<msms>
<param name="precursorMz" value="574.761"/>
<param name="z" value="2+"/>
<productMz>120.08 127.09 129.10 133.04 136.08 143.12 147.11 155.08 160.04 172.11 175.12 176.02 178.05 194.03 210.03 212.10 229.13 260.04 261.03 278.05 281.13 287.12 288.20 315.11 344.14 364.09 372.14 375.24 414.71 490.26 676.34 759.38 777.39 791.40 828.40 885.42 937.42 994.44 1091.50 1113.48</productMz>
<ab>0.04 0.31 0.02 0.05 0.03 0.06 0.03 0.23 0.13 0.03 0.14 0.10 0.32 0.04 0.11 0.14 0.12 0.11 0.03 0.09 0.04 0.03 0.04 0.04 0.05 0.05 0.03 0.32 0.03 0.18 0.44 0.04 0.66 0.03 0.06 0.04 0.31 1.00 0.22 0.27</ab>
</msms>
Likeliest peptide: GPGC[Carbamidomethyl]TWDSLR
Est. probability: 99%
Mods: carbamidomethylation on C4
Chemical formula: C48H73N15O16S
Theoretical neutral mass: 1147.5080 Da
Share of listed intensity explained: 70%
Cleavages seen: 9 of 9
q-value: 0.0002
Protein match: RISC-loading complex subunit TARBP2 (Tarbp2, P97473)
Species: Mus musculus
Labelled peaks: 127.09 = a(2) | 133.04 = imm. C(cam) | 155.08 = b(2) | 175.12 = y(1) | 212.10 = b(3) | 288.20 = y(2) | 315.11 = int PGC[Carbamidomethyl] | 344.14 = a(4) | 372.14 = b(4) | 375.24 = y(3) | 490.26 = y(4) | 676.34 = y(5) | 759.38 = y(6)-H2O | 777.39 = y(6) | 937.42 = y(7) | 994.44 = y(8) | 1091.50 = y(9)

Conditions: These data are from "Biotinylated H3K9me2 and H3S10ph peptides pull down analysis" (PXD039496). The sample originates from Mus musculus. Sample conditions: strain: EGFP-SSC cell line; material: spermatogonial stem cell lysate; treatment: H3K9me2 peptide bait; time: 48 h differentiation co-culture; extract: biotin-streptavidin peptide pull-down, on-bead digest. Digest: trypsin. Mass spectrometer: Orbitrap Fusion Lumos. Multiply charged fragments may be listed at their singly charged m/z, since the data were charge-deconvoluted.